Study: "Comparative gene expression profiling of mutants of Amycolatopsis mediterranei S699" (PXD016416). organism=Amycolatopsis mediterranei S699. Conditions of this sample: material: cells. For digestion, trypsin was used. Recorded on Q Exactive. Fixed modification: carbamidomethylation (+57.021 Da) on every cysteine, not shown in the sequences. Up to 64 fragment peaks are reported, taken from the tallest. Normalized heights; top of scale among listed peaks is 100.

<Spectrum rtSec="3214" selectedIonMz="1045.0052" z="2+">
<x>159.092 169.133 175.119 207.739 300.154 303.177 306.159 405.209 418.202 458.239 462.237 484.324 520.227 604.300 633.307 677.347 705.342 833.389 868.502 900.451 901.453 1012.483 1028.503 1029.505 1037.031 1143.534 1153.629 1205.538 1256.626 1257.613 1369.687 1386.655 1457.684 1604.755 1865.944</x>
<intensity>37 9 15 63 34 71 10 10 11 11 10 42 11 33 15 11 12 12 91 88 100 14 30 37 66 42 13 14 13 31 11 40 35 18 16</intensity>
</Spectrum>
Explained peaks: imm. W (159.092) | y1 (175.119) | b3 (300.154) | y2 (303.177) | y3 (418.202) | y5 (604.300) | b5 (633.307) | b7 (833.389) | y8 (900.451) | y8 isotope (901.453) | y9 (1028.503) | y9 isotope (1029.505) | y10 (1143.534) | y11 (1256.626)
Peptide candidates: {"ALDWFAELDQPAQSVDQR": "99%"}
Mods: none
Error: +2.2 ppm
Explained intensity: 50%
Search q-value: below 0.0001
Observed mass: 2087.996 Da
Order not shown by the fragments: A1-D3, W4-F5, A6-E7, P11-Q13, S14-V15